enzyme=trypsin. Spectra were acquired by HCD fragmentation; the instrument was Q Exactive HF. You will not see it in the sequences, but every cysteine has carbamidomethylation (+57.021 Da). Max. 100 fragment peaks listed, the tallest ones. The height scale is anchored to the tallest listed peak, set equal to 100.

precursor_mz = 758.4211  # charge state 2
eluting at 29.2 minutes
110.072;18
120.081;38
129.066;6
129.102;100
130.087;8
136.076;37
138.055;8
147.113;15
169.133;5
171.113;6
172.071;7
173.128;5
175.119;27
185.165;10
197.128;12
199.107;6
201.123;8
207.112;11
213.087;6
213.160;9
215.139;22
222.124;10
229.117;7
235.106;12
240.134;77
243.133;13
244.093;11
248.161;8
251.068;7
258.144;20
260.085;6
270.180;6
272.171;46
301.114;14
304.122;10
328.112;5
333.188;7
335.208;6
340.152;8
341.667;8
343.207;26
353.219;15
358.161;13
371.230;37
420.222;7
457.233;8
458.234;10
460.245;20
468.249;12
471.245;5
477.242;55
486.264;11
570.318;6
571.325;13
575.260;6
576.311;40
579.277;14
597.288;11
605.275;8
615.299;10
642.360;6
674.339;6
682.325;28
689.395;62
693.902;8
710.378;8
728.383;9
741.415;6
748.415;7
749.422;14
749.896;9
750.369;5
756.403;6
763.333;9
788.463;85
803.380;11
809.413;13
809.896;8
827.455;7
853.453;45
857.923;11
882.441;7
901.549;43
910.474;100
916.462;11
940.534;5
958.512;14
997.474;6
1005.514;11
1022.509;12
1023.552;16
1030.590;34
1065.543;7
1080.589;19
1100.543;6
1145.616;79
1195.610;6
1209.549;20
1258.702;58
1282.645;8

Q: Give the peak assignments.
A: {"788.463": "y8", "1145.616": "y11", "240.134": "b2-H2O", "689.395": "y7", "1258.702": "y12", "477.242": "y5", "901.549": "y9", "576.311": "y6", "371.230": "b3", "1030.590": "y10", "175.119": "y1", "215.139": "EI-CO internal", "258.144": "b2", "353.219": "b3-H2O", "749.422": "prec-H2O(2+)", "358.161": "IDE internal", "243.133": "EI internal", "468.249": "b4-H2O", "597.288": "b5-H2O", "615.299": "b5", "185.165": "IV-CO internal", "213.160": "IV internal", "728.383": "b6", "340.152": "IDE-H2O internal", "201.123": "ID-CO internal", "710.378": "b6-H2O", "457.233": "DEIV internal", "693.902": "y13(2+)", "827.455": "b7", "420.222": "y4", "229.117": "ID internal", "270.180": "LVG internal", "471.245": "IDEI internal", "940.534": "b8"}

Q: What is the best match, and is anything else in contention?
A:
* EKIDEIVLVGGSTR	0.99

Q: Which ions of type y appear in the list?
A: y1, y4, y5, y6, y7, y8, y9, y10, y11, y12 and y13.

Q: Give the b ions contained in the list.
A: b2, b3, b5, b6, b7 and b8.

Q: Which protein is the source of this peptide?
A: Heat shock protein 70 (pdam_00013964, A0A3M6TBQ2, Pocillopora damicornis), residues 298 to 311 (other genes whose proteins hold it: 2).

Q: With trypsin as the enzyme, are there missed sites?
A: Missed cleavages: 1; C-terminal to K2.